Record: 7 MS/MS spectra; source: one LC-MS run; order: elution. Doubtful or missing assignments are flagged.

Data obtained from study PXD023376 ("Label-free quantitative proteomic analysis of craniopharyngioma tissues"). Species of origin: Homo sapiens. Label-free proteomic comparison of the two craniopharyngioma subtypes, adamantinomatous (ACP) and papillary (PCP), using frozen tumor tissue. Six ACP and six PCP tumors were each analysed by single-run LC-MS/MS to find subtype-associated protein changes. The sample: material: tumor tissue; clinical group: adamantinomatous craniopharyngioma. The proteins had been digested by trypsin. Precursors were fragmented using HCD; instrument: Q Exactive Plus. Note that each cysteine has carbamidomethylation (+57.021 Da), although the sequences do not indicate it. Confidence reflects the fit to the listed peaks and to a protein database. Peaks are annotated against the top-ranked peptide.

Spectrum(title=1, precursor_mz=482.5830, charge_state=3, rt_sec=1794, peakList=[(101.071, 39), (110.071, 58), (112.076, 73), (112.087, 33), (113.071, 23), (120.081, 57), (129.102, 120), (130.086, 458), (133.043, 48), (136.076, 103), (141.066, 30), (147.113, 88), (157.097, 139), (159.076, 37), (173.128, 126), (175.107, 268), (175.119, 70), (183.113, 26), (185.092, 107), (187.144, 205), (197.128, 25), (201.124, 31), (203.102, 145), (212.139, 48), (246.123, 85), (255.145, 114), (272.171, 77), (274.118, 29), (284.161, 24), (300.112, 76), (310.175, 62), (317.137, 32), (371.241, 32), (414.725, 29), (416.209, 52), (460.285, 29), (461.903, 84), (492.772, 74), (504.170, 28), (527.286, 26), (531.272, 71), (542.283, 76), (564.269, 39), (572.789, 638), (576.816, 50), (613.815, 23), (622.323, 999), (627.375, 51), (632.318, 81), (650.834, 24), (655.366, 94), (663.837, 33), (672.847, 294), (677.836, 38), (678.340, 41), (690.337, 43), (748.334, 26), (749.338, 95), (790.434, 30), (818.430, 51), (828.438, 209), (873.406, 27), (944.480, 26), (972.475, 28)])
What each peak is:
- imm R-NH3, 112.087
- imm C(cam), 133.043
- int. TV-CO, 173.128
- a2+, 175.107
- y1+, 175.119
- int. TV-H2O, 183.113
- b2-H2O+, 185.092
- int. PV, 197.128
- int. TV, 201.124
- b2+, 203.102
- y2-NH3+, 255.145
- y2+, 272.171
- b3-H2O+, 284.161
- int. CR, 317.137
- y3+, 371.241
- y7++, 414.725
- int. VCR, 416.209
- y8++, 492.772
- y4+, 531.272
- y9++, 572.789
- y10-NH3++, 613.815
- y10++, 622.323
- y5+, 632.318
- y11-H2O++, 663.837
- y11++, 672.847
- y7+, 828.438
Best match: TTVCRPVTCVPR
Posterior probability: 0.99
Competing matches: none
Modifications: only the fixed ones | Precursor mass error: -0.5 ppm | Bond coverage: 10 of 11 | Termini: one end was not made by the enzyme

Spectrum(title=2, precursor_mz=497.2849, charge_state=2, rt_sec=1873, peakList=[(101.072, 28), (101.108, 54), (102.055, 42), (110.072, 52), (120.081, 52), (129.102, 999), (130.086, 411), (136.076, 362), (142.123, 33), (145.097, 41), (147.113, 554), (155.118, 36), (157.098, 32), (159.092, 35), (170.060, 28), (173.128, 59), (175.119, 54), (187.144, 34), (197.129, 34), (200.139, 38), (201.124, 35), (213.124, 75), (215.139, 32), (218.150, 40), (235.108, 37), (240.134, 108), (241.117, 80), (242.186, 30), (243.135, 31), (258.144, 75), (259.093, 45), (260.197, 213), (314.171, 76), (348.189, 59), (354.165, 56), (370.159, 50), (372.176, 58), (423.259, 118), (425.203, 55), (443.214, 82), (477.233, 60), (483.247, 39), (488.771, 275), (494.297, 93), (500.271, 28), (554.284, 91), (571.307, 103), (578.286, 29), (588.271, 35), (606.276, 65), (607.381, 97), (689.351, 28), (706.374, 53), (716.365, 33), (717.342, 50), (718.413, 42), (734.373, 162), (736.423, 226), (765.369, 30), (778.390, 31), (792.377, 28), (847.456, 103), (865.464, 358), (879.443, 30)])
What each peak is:
- a1+, 101.108
- imm E, 102.055
- y1-H2O+, 129.102
- y1-NH3+, 130.086
- imm Y, 136.076
- y1+, 147.113
- int. EL-CO, 215.139
- int. AY, 235.108
- b2-H2O+, 240.134
- b2-NH3+, 241.117
- y2-H2O+, 242.186
- int. EL, 243.135
- b2+, 258.144
- int. EE, 259.093
- y2+, 260.197
- int. ELA, 314.171
- int. LAY, 348.189
- int. EEL-H2O, 354.165
- b3-NH3+, 370.159
- int. EEL, 372.176
- y3+, 423.259
- int. EELA, 443.214
- int. ELAY, 477.233
- b4-NH3+, 483.247
- parent-NH3++, 488.771
- y4+, 494.297
- b4+, 500.271
- b5-NH3+, 554.284
- b5+, 571.307
- y5+, 607.381
- a6+, 706.374
- b6-H2O+, 716.365
- b6-NH3+, 717.342
- y6-H2O+, 718.413
- b6+, 734.373
- y6+, 736.423
- b7+, 847.456
- y7+, 865.464
Best match: KEELAYLK
Posterior probability: 0.99
Competing matches: none
Modifications: none | Precursor mass error: +1.0 ppm | Bond coverage: 7 of 7 | Termini: one end was not made by the enzyme

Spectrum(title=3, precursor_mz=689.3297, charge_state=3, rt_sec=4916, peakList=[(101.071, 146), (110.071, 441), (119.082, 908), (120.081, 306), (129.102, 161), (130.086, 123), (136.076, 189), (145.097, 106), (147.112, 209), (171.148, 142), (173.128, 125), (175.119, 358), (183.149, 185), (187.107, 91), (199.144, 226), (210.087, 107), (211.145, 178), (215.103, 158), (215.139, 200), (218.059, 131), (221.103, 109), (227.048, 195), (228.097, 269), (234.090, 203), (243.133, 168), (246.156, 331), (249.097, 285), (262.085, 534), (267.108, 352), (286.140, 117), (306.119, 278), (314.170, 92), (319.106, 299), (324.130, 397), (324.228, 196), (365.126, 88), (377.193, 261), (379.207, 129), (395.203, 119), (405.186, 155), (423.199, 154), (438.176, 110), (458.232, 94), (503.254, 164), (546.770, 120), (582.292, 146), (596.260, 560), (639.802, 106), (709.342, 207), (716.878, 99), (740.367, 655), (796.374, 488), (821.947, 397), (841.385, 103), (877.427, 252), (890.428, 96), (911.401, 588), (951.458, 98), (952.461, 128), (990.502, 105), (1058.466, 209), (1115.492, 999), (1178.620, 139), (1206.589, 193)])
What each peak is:
- imm Q, 101.071
- y1+, 175.119
- a2+, 215.139
- b2+, 243.133
- y2+, 246.156
- b3+, 314.170
- y16++, 841.385
Best match: LEAAVAQSEQQGEAALSDAR and a sodium ion in place of a proton (+21.982 Da), position not fixed by the fragments
Posterior probability: 0.40
Competing matches: none

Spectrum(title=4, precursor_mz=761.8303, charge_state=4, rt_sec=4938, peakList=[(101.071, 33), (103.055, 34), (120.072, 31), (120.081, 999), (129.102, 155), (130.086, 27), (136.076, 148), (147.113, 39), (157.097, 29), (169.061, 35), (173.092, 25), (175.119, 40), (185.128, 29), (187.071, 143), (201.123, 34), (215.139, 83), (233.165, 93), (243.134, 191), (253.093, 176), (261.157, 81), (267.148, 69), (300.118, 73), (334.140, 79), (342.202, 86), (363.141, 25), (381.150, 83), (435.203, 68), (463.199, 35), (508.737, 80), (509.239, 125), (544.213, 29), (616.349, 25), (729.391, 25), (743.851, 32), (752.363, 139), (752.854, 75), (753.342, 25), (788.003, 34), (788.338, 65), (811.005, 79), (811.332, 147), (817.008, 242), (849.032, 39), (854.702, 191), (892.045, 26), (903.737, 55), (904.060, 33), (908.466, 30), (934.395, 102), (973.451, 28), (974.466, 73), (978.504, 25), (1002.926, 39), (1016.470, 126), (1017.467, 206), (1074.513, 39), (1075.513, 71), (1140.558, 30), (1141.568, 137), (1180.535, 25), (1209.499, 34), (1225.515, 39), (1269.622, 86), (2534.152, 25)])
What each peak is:
- imm Q, 101.071
- imm F, 120.081
- y1-H2O+, 129.102
- y1-NH3+, 130.086
- y1+, 147.113
- b2-H2O+, 169.061
- b2+, 187.071
- y2+, 261.157
- b3+, 334.140
- b4-H2O+, 463.199
- y19+++, 788.003
- y19+++ isotope, 788.338
- y20+++, 817.008
- y21+++, 854.702
- y22+++, 903.737
- y15++, 934.395
- y16++, 1002.926
Best match: EGFFLSDNQHTCIQRPEEGMNCMNK with an M+2 precursor
Posterior probability: 0.75
Competing matches: EGFFLSDN[Deamidated]QHTCIQRPEEGMNCMNK with an M+1 precursor (0.10)
Protein: Signal peptide, CUB and EGF-like domain-containing protein 3 (SCUBE3, Q8IX30) | Location: 140-164 | Protein's organism: Homo sapiens

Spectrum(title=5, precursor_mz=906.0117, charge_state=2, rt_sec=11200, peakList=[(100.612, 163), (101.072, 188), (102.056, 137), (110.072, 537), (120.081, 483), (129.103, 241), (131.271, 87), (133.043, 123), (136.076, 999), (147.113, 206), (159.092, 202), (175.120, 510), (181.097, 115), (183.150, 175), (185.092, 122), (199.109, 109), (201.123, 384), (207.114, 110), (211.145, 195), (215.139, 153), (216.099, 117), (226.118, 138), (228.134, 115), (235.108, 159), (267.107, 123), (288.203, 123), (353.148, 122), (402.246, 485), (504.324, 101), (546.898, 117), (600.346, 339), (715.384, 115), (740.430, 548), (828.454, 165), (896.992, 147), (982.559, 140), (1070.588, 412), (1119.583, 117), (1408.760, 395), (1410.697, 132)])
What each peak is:
- imm E, 102.056
- y1+, 175.120
- y3+, 402.246
- b6+, 740.430
- y7+, 828.454
- parent-NH3++, 896.992
- b8+, 982.559
- y9+, 1070.588
- b12+, 1408.760
- y12-NH3+, 1410.697
Best match: LRIELDIEPTIDLNR with an M+1 precursor
Posterior probability: 0.65
Competing matches: none

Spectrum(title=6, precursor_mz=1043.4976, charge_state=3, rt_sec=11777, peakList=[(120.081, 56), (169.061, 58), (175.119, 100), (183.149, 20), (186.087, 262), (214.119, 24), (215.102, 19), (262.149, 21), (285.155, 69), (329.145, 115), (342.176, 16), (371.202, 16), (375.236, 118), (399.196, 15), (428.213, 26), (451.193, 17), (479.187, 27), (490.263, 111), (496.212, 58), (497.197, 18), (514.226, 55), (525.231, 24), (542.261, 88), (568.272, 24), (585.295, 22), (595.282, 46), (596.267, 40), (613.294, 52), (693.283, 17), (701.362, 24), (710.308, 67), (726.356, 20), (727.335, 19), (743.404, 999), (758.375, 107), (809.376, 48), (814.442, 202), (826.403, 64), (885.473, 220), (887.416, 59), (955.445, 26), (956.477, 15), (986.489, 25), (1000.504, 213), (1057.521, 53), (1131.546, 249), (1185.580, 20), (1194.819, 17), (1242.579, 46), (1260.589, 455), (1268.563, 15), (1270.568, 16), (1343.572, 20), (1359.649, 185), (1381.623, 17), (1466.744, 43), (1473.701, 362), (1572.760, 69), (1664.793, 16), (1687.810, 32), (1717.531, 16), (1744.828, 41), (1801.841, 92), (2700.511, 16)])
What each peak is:
- imm F, 120.081
- b2-NH3+, 169.061
- y1+, 175.119
- b2+, 186.087
- y2+, 262.149
- y3+, 375.236
- y4+, 490.263
- int. VFDY, 525.231
- int. YQLY, 568.272
- y10++, 595.282
- y11-H2O+, 1242.579
- y11+, 1260.589
- y12+, 1359.649
Best match: ANPVFDYQLYFQEPGVAEAELEQN[Deamidated]LSR
Posterior probability: 0.45
Competing matches: none

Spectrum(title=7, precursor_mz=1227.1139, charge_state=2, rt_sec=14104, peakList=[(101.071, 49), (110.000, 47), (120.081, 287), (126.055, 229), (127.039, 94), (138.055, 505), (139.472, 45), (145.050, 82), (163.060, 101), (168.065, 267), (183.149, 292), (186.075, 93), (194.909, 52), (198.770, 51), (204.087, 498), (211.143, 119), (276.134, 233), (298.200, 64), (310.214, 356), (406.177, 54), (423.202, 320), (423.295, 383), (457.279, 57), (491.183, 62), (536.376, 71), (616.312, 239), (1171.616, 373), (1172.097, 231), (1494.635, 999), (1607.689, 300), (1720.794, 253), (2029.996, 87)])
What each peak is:
- a1+, 101.071
- imm F, 120.081
- int. PI-CO, 183.149
- int. PI, 211.143
- b2+, 276.134
- int. PIV, 310.214
- b3-NH3+, 406.177
- b3+, 423.202
- int. PIVI, 423.295
- int. FPIV, 457.279
- int. PIVII, 536.376
- b5-NH3+, 616.312
- y12+, 1494.635
- y13+, 1607.689
- y14+, 1720.794
- y17+, 2029.996
Best match: QFFPIVIIPTNDEQPEMFMR with an M+1 precursor
Posterior probability: 0.90
Competing matches: none
Modifications: none | Bond coverage: 5 of 19 | Protein: FRAS1-related extracellular matrix protein 2 (FREM2, Q5SZK8) | Location: 1177-1196 | Protein's organism: Homo sapiens